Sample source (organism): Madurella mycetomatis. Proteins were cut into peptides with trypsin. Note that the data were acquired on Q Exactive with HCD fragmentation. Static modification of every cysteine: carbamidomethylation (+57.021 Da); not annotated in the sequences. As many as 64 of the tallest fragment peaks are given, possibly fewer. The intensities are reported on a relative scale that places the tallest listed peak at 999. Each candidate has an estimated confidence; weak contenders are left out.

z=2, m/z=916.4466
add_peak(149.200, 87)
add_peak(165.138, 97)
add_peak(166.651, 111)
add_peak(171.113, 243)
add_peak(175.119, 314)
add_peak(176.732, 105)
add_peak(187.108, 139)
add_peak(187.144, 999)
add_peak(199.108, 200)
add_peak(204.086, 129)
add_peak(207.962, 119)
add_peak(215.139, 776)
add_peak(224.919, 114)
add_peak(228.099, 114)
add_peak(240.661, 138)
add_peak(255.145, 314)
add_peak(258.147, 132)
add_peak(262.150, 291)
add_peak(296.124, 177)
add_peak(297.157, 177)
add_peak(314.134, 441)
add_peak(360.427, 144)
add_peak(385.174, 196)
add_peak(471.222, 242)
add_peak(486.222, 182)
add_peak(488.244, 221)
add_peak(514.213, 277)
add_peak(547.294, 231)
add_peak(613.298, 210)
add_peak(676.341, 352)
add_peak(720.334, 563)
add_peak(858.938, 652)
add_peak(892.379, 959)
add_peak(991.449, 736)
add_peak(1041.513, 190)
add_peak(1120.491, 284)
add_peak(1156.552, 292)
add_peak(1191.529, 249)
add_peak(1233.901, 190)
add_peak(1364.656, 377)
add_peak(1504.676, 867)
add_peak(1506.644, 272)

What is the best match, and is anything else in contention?
TLIPTDAEVGDMTPESR
Reliability: 90%
Alternatives: none in contention

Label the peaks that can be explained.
[(187.144, "a2"), (892.379, "y8"), (215.139, "b2"), (991.449, "y9"), (720.334, "y6"), (314.134, "int PTD"), (175.119, "y1"), (262.150, "y2"), (1120.491, "y10"), (514.213, "int PTDAE"), (1191.529, "y11"), (171.113, "int PT-CO"), (471.222, "y4-NH3"), (488.244, "y4"), (199.108, "int PT"), (385.174, "int PTDA"), (296.124, "int PTD-H2O")]

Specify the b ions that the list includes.
b2.